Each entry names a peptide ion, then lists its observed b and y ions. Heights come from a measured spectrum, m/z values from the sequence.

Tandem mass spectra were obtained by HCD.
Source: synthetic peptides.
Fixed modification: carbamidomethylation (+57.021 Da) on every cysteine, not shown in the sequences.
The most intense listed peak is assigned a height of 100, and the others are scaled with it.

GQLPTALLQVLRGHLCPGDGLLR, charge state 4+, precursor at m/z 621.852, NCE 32
175.119 = 7 = y1
186.087 = 96 = b2
299.171 = 20 = b3
364.208 = 11 = y7(2+)
444.224 = 3 = y8(2+)
458.309 = 16 = y4
569.295 = 2 = y10(2+)
573.336 = 4 = y5
602.005 = 3 = y16(3+)
630.357 = 3 = y6
639.700 = 3 = y17(3+)
663.379 = 9 = y18(3+)
675.857 = 6 = y12(2+)
676.367 = 4 = b19(3+)
697.061 = 16 = y19(3+)
727.410 = 37 = y7
729.412 = 100 = y20(3+)
732.399 = 12 = y13(2+)
767.107 = 21 = y21(3+)
781.933 = 13 = y14(2+)
845.962 = 38 = y15(2+)
887.440 = 14 = y8
902.504 = 35 = y16(2+)
959.046 = 20 = y17(2+)
994.565 = 31 = y18(2+)
1000.524 = 7 = y9
1045.089 = 21 = y19(2+)
1093.615 = 4 = y20(2+)

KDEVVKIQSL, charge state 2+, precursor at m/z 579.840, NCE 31
132.102 = 20 = y1
219.134 = 38 = y2
244.129 = 26 = b2
347.193 = 15 = y3
373.172 = 14 = b3
470.777 = 7 = b8(2+)
472.240 = 20 = b4
514.293 = 7 = b9(2+)
571.309 = 100 = b5
588.372 = 41 = y5
687.440 = 38 = y6
699.404 = 21 = b6
786.508 = 16 = y7
812.488 = 24 = b7
915.551 = 23 = y8
940.546 = 14 = b8
1030.578 = 35 = y9

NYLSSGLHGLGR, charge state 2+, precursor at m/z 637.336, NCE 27
175.119 = 3 = y1
232.140 = 8 = y2
278.114 = 58 = b2
345.224 = 4 = y3
391.198 = 43 = b3
398.725 = 5 = y8(2+)
402.246 = 23 = y4
442.241 = 14 = y9(2+)
478.230 = 6 = b4
498.783 = 48 = y10(2+)
539.305 = 25 = y5
580.315 = 20 = y11(2+)
622.283 = 2 = b6
652.389 = 6 = y6
709.410 = 21 = y7
735.367 = 2 = b7
796.442 = 34 = y8
872.426 = 8 = b8
883.474 = 100 = y9
929.448 = 2 = b9
996.559 = 55 = y10
1042.532 = 5 = b10
1099.553 = 1 = b11

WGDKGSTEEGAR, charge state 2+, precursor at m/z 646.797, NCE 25
467.733 = 25 = y9(2+)
525.247 = 50 = y10(2+)
553.757 = 50 = y11(2+)
806.364 = 100 = y8

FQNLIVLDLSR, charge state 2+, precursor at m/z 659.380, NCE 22
175.119 = 3 = y1
262.151 = 7 = y2
276.134 = 76 = b2
375.235 = 8 = y3
390.177 = 33 = b3
490.262 = 23 = y4
503.261 = 50 = b4
521.816 = 2 = y9(2+)
585.846 = 8 = y10(2+)
603.346 = 41 = y5
616.345 = 29 = b5
702.414 = 100 = y6
715.414 = 12 = b6
815.499 = 82 = y7
828.498 = 5 = b7
928.583 = 20 = y8
943.525 = 2 = b8
1042.625 = 77 = y9
1056.609 = 2 = b9